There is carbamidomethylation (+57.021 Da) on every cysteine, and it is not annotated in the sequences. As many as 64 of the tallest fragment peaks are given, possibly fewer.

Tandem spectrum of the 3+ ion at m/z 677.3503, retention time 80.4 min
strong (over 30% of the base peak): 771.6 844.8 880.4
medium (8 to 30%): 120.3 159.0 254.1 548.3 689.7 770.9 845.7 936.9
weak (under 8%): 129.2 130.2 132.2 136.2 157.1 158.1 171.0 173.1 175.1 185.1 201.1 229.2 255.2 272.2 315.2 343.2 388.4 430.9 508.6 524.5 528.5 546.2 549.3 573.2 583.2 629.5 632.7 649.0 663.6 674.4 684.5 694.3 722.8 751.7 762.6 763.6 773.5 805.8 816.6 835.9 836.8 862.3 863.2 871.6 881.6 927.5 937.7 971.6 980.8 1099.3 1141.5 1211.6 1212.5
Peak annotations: immonium F (120.3), immonium Y (136.2), y1-H2O+ (157.1), b2+ (159.0), y1+ (175.1), b3-H2O+ (254.1), b3+ (272.2), a4+ (315.2), b4+ (343.2), y4+ (548.3), y4+ iso1 (549.3), b12++ (684.5), y11++ (689.7), y12++ (770.9), y13++ (844.8), y14++ (880.4), y15++ (936.9)
Candidate: ASLAFYNTREDVDLFLR
Chance of being right: 99%
Modified residues: none
Calculated mass: 2029.0269 Da
Precursor mass error: +1.1 ppm
Bonds covered: 8 of 16
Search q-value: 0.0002
Observed mass: 2029.029 Da

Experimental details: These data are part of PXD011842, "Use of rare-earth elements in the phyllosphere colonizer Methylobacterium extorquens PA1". Organism of origin: Methylorubrum extorquens PA1. The sample: strain: PA1; material: bacterial cells. Proteins were proteolysed with trypsin. Run on Orbitrap Fusion, fragmented with HCD. Fragments were measured at unit resolution, so match them within 0.5 m/z.